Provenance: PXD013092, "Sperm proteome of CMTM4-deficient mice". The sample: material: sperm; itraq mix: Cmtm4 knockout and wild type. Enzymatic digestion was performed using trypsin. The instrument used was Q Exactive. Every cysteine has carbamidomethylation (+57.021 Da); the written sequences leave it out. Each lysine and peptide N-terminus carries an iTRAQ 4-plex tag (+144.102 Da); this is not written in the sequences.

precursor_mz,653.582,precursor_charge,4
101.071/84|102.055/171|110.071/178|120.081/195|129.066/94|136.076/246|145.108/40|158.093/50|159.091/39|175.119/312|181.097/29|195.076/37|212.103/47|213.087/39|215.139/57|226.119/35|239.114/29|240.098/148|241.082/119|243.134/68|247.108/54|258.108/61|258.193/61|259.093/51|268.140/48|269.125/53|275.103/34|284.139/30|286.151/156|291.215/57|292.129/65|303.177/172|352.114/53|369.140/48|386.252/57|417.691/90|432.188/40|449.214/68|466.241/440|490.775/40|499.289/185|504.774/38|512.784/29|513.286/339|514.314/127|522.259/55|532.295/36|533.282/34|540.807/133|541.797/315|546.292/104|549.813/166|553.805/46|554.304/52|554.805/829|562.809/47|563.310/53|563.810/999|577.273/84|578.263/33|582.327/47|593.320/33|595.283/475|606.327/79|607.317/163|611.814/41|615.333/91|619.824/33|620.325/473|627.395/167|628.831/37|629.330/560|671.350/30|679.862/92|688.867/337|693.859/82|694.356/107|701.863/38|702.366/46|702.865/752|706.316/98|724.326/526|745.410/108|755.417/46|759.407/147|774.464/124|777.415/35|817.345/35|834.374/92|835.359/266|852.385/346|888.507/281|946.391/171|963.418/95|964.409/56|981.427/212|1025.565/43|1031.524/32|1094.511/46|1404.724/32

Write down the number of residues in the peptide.
19 residues in total.

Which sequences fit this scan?
LQQLFNHTMFILEQEEYQR [0.99]

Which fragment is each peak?
563.81 b8++, 554.81 b8-H2O++, 702.87 b10++, 629.33 b9++, 724.33 y5, 595.28 y4, 620.33 b9-H2O++, 466.24 y3, 852.39 y6, 513.29 b7++, 175.12 y1, 888.51 b6, 835.36 y6-NH3, 136.08 imm. Y, 981.43 y7, 120.08 imm. F, 110.07 imm. H, 303.18 y2, 102.06 imm. E, 627.40 b4, 286.15 y2-NH3, 240.10 int EQ-H2O, 759.41 b11++, 514.31 b3, 774.46 b5, 241.08 int EE-H2O, 694.36 b10-NH3++, 706.32 y5-H2O, 963.42 y7-H2O, 834.37 y6-H2O, 417.69 y6-H2O++, 101.07 imm. Q, 577.27 y4-H2O, 693.86 b10-H2O++, 449.21 y3-NH3, 243.13 int LE, 292.13 int YQ, 258.11 int EQ, 258.19 b1, 215.14 int LE-CO, 386.25 b2, 964.41 y7-NH3, 259.09 int EE, 158.09 y1-NH3, 1094.51 y8, 1025.57 b7, 145.11 intact tag, 504.77 b7-NH3++, 578.26 y4-NH3, 1404.72 b10, 239.11 int HT

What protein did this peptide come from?
Myosin-10 (Myh10, Q61879), residues 483 to 501 (other genes whose proteins hold it: 2).

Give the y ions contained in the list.
y1, y2, y3, y4, y5, y6, y7 and y8.

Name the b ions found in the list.
b1, b2, b3, b4, b5, b6, b7, b8, b9, b10 and b11.